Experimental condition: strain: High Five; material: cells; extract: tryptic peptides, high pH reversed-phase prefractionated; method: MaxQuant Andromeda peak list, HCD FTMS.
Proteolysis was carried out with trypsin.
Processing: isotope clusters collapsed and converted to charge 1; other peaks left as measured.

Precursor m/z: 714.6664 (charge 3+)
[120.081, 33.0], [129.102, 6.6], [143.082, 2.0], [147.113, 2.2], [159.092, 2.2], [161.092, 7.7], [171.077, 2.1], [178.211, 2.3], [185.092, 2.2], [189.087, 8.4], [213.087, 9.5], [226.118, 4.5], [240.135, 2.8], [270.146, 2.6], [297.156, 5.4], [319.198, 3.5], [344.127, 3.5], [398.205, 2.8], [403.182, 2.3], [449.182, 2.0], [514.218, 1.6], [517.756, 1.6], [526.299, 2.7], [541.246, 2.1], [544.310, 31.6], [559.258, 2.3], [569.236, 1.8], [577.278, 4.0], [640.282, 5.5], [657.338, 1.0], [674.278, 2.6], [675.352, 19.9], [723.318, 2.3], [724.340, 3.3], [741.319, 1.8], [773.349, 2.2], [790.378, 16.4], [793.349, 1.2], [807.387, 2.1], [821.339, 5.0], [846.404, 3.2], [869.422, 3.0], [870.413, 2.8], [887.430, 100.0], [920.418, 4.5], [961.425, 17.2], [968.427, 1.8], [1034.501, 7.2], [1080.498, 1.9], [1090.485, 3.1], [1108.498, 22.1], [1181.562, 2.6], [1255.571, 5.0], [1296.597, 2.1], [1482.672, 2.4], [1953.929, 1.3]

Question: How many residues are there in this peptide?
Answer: 18 residues in total.

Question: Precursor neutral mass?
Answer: Result 2140.977 Da; calc: (m/z − 1.00728) × 3.

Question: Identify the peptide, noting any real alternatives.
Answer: TSVDEKWDFFPDMPQATK
ID confidence: firm

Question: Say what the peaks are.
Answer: y1 147.113, y3 319.198, y5 544.310, y6 675.352, y7 790.378, y8 887.430, y9 1034.501, y9++ 517.756, y10 1181.562, y11 1296.597, y12 1482.672, y14++ 870.413, y16 1953.929, b2 189.087, b4 403.182, b7 846.404, b8 961.425, b9 1108.498, b10 1255.571, y1-H2O 129.102, y5-H2O 526.299, y6-H2O 657.338, y7-NH3 773.349, y8-H2O 869.422, y11-NH3++ 640.282, b2-H2O 171.077, b3-H2O 270.146, b5-H2O 514.218, b9-H2O 1090.485, a2 161.092, a9 1080.498, PD-CO internal 185.092, PD internal 213.087, PQ internal 226.118, PQA internal 297.156, PDM internal 344.127, PQAT internal 398.205, WDF internal 449.182, PDMPQ internal 569.236, KWDF internal 577.278, imm. F 120.081, imm. W 159.092

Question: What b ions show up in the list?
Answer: b2, b4, b7, b8, b9 and b10.